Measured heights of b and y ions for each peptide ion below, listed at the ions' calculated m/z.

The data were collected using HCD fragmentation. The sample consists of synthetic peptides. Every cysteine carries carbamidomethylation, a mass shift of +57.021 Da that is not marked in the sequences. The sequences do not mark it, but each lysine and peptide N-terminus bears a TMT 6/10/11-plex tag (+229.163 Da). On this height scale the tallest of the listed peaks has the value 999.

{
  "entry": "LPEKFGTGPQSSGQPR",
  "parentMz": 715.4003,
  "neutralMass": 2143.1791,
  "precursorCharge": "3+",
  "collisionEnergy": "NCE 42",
  "peaks": [[175.119, 190, "y1"], [272.172, 310, "y2"], [343.254, 999, "b1"], [400.230, 40, "y3"], [428.717, 10, "y8^2+"], [440.307, 20, "b2"], [457.252, 90, "y4"], [463.807, 110, "b4^2+"], [537.342, 70, "b5^2+"], [544.284, 100, "y5"], [565.852, 80, "b6^2+"], [569.350, 90, "b3"], [616.376, 90, "b7^2+"], [631.316, 150, "y6"], [644.887, 180, "b8^2+"], [757.443, 50, "b10^2+"], [759.374, 40, "y7"], [788.426, 100, "y13^2+"], [800.959, 20, "b11^2+"], [844.475, 20, "b12^2+"], [852.947, 30, "y14^2+"], [856.427, 120, "y8"], [872.985, 10, "b13^2+"], [901.473, 330, "y15^2+"], [913.449, 160, "y9"], [926.608, 10, "b4"], [1014.496, 60, "y10"], [1071.518, 140, "y11"], [1130.697, 10, "b6"], [1218.586, 110, "y12"]]
}

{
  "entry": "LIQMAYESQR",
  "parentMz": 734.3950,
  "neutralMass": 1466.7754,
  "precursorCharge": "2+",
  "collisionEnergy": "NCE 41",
  "peaks": [[175.119, 410, "y1"], [303.178, 40, "y2"], [343.254, 999, "b1"], [390.210, 230, "y3"], [456.338, 280, "b2"], [519.252, 30, "y4"], [584.397, 460, "b3"], [682.315, 70, "y5"], [715.437, 280, "b4"], [753.353, 70, "y6"], [786.474, 240, "b5"], [884.393, 90, "y7"], [949.538, 40, "b6"], [1012.452, 60, "y8"], [1078.580, 20, "b7"], [1125.536, 120, "y9"], [1293.671, 40, "b9"]]
}

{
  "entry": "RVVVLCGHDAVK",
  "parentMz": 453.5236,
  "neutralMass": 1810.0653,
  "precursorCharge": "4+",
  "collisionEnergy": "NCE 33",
  "peaks": [[193.639, 20, "b1^2+"], [342.242, 20, "b4^2+"], [376.276, 440, "y1"], [384.229, 200, "b8^3+"], [398.784, 30, "b5^2+"], [399.737, 20, "y5^2+"], [422.571, 999, "b9^3+"], [428.248, 10, "y6^2+"], [446.250, 240, "b10^3+"], [475.344, 320, "y2"], [478.799, 110, "b6^2+"], [507.310, 360, "b7^2+"], [546.381, 260, "y3"], [564.805, 20, "y8^2+"], [575.839, 50, "b8^2+"], [614.339, 10, "y9^2+"], [633.353, 70, "b9^2+"], [661.408, 180, "y4"], [668.872, 30, "b10^2+"]]
}

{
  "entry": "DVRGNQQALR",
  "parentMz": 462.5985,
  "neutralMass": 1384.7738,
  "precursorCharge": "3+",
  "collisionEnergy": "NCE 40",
  "peaks": [[175.119, 480, "y1"], [288.203, 80, "y2"], [300.687, 80, "b3^2+"], [308.182, 10, "y5^2+"], [329.198, 10, "b4^2+"], [345.197, 539, "b1"], [359.240, 150, "y3"], [386.219, 60, "b5^2+"], [444.266, 110, "b2"], [450.248, 130, "b6^2+"], [471.765, 30, "y8^2+"], [487.299, 90, "y4"], [514.278, 340, "b7^2+"], [521.299, 999, "y9^2+"], [549.796, 260, "b8^2+"], [606.338, 70, "b9^2+"], [657.388, 20, "b4"], [729.400, 20, "y6"], [786.422, 80, "y7"]]
}

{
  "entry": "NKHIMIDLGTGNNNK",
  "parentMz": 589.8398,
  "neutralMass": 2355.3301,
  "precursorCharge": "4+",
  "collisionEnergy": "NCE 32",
  "peaks": [[302.684, 30, "y3^2+"], [317.876, 60, "b4^3+"], [351.239, 20, "b2^2+"], [359.706, 20, "y4^2+"], [361.556, 50, "b5^3+"], [376.276, 440, "y1"], [399.251, 30, "b6^3+"], [419.769, 180, "b3^2+"], [437.593, 400, "b7^3+"], [438.740, 20, "y6^2+"], [475.288, 70, "b8^3+"], [476.311, 220, "b4^2+"], [490.319, 310, "y2"], [494.295, 190, "b9^3+"], [527.978, 30, "b10^3+"], [541.831, 260, "b5^2+"], [546.985, 40, "b11^3+"], [584.999, 20, "b12^3+"], [598.373, 180, "b6^2+"], [604.362, 180, "y3"], [623.014, 60, "b13^3+"], [655.886, 999, "b7^2+"], [703.369, 20, "y11^2+"], [712.428, 270, "b8^2+"], [718.405, 70, "y4"], [740.939, 500, "b9^2+"], [775.426, 60, "y5"], [791.463, 100, "b10^2+"], [819.974, 140, "b11^2+"], [876.995, 110, "b12^2+"]]
}

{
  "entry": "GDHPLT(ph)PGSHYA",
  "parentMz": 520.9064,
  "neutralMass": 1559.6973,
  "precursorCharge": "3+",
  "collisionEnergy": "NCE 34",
  "peaks": [[253.118, 220, "y2"], [270.142, 120, "b3^2+"], [316.145, 30, "y6^2+"], [318.669, 70, "b4^2+"], [375.211, 60, "b5^2+"], [390.177, 90, "y3"], [402.219, 410, "b2"], [477.209, 30, "y4"], [511.721, 70, "y9^2+"], [514.244, 40, "b7^2+"], [534.231, 20, "y5"], [539.278, 999, "b3"], [542.755, 50, "b8^2+"], [586.271, 20, "b9^2+"], [631.283, 300, "y6"], [636.330, 20, "b4"], [654.800, 40, "b10^2+"], [749.414, 40, "b5"]]
}